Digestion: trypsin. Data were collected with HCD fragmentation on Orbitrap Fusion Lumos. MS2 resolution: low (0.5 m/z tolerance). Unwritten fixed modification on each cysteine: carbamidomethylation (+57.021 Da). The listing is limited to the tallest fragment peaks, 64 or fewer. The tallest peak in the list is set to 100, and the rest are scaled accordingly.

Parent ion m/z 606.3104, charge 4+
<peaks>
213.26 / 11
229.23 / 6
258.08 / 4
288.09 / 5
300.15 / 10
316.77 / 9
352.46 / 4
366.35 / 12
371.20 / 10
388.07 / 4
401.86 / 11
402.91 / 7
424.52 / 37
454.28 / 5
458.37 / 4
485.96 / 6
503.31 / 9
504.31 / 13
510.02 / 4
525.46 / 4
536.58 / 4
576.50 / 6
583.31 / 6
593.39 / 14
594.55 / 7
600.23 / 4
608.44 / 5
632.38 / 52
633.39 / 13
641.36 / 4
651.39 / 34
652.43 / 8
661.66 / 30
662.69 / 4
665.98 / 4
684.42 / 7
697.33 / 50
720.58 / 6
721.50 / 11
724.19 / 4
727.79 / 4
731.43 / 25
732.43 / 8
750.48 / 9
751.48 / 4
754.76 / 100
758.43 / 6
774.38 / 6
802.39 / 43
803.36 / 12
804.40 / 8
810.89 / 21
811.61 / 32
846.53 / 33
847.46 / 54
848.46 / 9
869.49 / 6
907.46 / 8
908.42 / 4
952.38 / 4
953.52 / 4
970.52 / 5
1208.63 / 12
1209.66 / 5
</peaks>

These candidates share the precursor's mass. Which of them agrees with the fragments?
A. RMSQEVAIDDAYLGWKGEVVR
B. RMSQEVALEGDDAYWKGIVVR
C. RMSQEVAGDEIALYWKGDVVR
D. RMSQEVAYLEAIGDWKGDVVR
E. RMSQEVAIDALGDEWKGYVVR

E. Matched fragment ions of the b and y series: 18 for A, 19 for B, 14 for C, 13 for D and 24 for E.

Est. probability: 0.99
Annotated peaks:
m/z 754.76: y13++
m/z 632.38: b5
m/z 697.33: y12++
m/z 802.39: b7
m/z 846.53: y15++
m/z 661.66: y11++
m/z 731.43: b6
m/z 810.89: y14++
m/z 593.39: y5
m/z 633.39: b5 iso1
m/z 803.36: b7 iso1
m/z 366.35: b6++
m/z 1208.63: y10
m/z 721.50: y6
m/z 401.86: b7++
m/z 503.31: b4
m/z 316.77: b5++
m/z 907.46: y7
m/z 732.43: b6 iso1
m/z 594.55: y5 iso1
m/z 758.43: b14++
m/z 454.28: y7++
m/z 1209.66: y10 iso1
m/z 908.42: y7 iso1
m/z 458.37: b8++